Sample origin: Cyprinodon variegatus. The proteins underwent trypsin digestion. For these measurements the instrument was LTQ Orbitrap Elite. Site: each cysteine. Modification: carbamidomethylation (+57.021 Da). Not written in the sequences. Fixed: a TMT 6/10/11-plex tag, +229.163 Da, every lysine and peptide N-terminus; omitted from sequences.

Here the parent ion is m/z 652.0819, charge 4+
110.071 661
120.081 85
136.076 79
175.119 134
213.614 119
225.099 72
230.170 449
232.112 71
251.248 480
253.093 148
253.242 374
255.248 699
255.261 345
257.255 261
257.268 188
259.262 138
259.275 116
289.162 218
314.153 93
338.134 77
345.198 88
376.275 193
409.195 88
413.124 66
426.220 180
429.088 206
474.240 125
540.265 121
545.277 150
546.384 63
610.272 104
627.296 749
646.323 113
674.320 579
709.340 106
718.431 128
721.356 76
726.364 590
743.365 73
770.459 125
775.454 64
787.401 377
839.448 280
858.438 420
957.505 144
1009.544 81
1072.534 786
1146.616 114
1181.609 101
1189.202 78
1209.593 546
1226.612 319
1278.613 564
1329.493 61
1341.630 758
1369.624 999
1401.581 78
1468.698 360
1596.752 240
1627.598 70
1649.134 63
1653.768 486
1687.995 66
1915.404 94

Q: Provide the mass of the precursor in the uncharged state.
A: M = (m/z − 1.00728) × 4 = 2604.298 Da.

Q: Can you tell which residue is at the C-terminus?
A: The residue is arginine (R).

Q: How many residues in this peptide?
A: 22 residues.

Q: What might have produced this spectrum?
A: EDAELAVDHCVQGIIVSNHGGR
ID confidence: very high

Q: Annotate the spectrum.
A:
1369.624	b_10
1072.534	b_8
1341.630	a_10
627.296	y_6
110.071	Imm-H
726.364	y_7
674.320	b_4
1209.593	b_9
1653.768	b_13
230.170	whole tag
858.438	b_6
787.401	b_5
1468.698	b_11
839.448	y_8
1596.752	b_12
289.162	y_3
426.220	y_4
545.277	b_3
253.093	int DH
957.505	b_7
175.119	y_1
474.240	b_2
540.265	y_5
213.614	y_4²⁺
646.323	a_4
709.340	y_7-NH3
610.272	y_6-NH3
314.153	y_6²⁺
409.195	y_4-NH3
1009.544	y_10
225.099	int DH-CO
413.124	int DHC

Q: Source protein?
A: (S)-2-hydroxy-acid oxidase (A0A3Q2FQI3), residues 247 to 268; it is shared, with other genes numbering 1.

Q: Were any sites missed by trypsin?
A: None were missed.